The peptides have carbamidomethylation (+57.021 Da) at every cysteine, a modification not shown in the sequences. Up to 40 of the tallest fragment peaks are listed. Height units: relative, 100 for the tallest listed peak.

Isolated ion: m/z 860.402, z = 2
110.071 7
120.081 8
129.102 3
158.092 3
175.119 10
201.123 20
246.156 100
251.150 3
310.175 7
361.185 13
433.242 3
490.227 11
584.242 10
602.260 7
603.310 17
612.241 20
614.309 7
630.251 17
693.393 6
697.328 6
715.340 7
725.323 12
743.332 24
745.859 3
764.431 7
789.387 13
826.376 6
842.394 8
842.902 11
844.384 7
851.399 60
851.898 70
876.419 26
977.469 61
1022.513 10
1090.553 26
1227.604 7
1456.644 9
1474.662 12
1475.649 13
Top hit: ETFN[Deamidated]HLTSWLEDAR - secure, 99%
PTMs: deamidation on N4
Monoisotopic mass: 1718.7900 Da
Share of listed intensity explained: 84%
Cleavages seen: 10 of 13
Protein: Ras-related protein Rab-2B (RAB2B, Q8WUD1)
What each peak is: 175.119 is y1 +R; 246.156 is y2 +A; 361.185 is y3 +D; 490.227 is y4 +E; 603.310 is y5 +L; 789.387 is y6 +W; 876.419 is y7 +S; 977.469 is y8 +T; 1090.553 is y9 +L; 1227.604 is y10 +H; 614.309 is y10++; 630.251 is b5; 743.332 is b6 +L; 844.384 is b7 +T; 1474.662 is b12; 158.092 is y1-NH3; 612.241 is b5-H2O; 725.323 is b6-H2O; 826.376 is b7-H2O; 1456.644 is b12-H2O; 602.260 is a5; 715.340 is a6; 851.399 is p-H2O++; 851.898 is p-NH3++; 251.150 is internal HL; 110.071 is H immonium; 120.081 is F immonium

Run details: Species sampled: Homo sapiens. The enzyme used for digestion was trypsin. The experiment used HCD for fragmentation.